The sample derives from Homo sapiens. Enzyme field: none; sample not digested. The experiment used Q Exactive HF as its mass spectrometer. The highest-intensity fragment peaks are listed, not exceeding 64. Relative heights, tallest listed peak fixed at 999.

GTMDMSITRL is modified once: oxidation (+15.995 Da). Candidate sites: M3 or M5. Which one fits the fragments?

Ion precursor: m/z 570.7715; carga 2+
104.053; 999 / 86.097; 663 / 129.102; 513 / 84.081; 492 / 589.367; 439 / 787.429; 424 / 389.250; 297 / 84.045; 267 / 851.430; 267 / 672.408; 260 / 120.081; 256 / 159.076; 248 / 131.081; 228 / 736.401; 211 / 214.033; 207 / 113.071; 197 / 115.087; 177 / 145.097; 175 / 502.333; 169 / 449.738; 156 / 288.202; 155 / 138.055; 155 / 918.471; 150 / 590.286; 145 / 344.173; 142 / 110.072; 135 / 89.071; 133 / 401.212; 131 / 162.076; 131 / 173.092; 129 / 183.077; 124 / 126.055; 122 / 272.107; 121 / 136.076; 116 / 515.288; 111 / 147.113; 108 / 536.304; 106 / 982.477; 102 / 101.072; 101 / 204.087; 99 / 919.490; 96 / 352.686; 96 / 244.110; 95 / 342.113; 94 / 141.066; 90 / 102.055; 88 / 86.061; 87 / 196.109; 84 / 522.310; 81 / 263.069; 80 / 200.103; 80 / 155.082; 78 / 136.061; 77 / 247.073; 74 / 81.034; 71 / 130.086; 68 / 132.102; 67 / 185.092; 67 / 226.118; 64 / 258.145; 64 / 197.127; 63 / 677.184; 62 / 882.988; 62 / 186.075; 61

Site: M5. Peptide: GTMDM[Oxidation]SITRL. A fit to y6 at 736.401 and y7 at 851.430 is obtained with M5 and not with M3.

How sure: very high
Marked peaks: 86.097 (Imm-L/I); 104.053 (Imm-M); 131.081 (a2); 132.102 (y1); 141.066 (b2-H2O); 159.076 (b2); 272.107 (b3-H2O); 288.202 (y2); 389.250 (y3); 502.333 (y4); 589.367 (y5); 672.408 (y6-CH4SO); 736.401 (y6); 787.429 (y7-CH4SO); 851.430 (y7); 918.471 (y8-CH4SO); 982.477 (y8)